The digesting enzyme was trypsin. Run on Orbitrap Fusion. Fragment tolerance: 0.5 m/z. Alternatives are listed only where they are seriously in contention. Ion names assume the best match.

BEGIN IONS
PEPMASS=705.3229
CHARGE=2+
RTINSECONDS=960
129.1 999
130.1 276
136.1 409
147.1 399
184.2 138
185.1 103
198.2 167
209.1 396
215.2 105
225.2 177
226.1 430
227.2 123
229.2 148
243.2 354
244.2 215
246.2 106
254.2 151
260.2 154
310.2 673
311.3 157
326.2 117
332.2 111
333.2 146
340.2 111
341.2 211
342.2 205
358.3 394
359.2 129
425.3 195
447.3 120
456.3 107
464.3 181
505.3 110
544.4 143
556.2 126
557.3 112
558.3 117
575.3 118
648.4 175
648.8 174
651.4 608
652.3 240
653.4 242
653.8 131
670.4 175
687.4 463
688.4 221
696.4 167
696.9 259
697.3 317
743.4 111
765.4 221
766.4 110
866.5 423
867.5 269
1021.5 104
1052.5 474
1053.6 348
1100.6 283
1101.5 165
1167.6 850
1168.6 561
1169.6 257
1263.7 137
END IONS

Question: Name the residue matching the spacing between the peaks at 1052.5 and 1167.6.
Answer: The spacing comes out at 115.1. That corresponds to aspartate (D), residue mass 115.0.

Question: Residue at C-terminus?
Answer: The residue is lysine (K).

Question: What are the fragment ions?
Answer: 147.1 = y_1+, 310.2 = y_2+, 425.3 = y_3+, 651.4 = y_5+, 326.2 = y_5++, 765.4 = y_6+, 866.5 = y_7+, 1052.5 = y_8+, 1167.6 = y_9+, 648.4 = y_10++, 243.2 = b_2+, 358.3 = b_3+, 544.4 = b_4+, 1100.6 = b_9+, 1263.7 = b_10+, 129.1 = y_1-H2O+, 225.2 = b_2-H2O+, 226.1 = b_2-NH3+, 340.2 = b_3-H2O+, 341.2 = b_3-NH3+, 215.2 = a_2+, 696.4 = precursor-H2O++, 136.1 = immonium Y, 359.2 = b_3+ iso1, 652.3 = y_5+ iso1, 766.4 = y_6+ iso1, 867.5 = y_7+ iso1, 1053.6 = y_8+ iso1, 1101.5 = b_9+ iso1, 1168.6 = y_9+ iso1

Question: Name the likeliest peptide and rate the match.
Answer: NKDWTNPEDYK, probability 99%

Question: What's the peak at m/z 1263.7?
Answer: The m/z 1263.7 peak is b_10+, meaning the first 10 residues (NKDWTNPEDY), charge 1+.

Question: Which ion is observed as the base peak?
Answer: Peak m/z 129.1 -> y_1-H2O+: the last residue (K), charge 1+ after loss of water.